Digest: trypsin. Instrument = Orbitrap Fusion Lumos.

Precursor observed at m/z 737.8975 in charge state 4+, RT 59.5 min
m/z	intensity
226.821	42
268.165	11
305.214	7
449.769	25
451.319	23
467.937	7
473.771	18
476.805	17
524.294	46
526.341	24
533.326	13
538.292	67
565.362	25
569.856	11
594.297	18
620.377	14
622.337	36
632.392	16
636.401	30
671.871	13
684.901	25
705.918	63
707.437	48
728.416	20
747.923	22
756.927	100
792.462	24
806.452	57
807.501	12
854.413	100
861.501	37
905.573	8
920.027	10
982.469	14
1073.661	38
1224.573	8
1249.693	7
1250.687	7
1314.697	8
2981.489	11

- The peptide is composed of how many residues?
  22 amino acid residues.

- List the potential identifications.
  (tmtpro)-GK(tmtpro)GTVSTESGVLNQQPYGFNTR (99%)

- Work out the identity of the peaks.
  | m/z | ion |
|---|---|
| 594.297 | y5 |
| 854.413 | y7 |
| 982.469 | y8 |
| 1224.573 | y10 |
| 476.805 | b4^2 |
| 526.341 | b5^2 |
| 569.856 | b6^2 |
| 620.377 | b7^2 |
| 684.901 | b8^2 |
| 728.416 | b9^2 |
| 756.927 | b10^2 |
| 920.027 | b13^2 |
| 747.923 | b10-H2O^2 |
| 305.214 | intact tag |

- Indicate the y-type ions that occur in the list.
  y5, y7, y8 and y10.

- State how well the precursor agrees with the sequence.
  Error in ppm: -1.4 (calculated m/z 737.8985).

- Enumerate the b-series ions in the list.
  b4, b5, b6, b7, b8, b9, b10 and b13.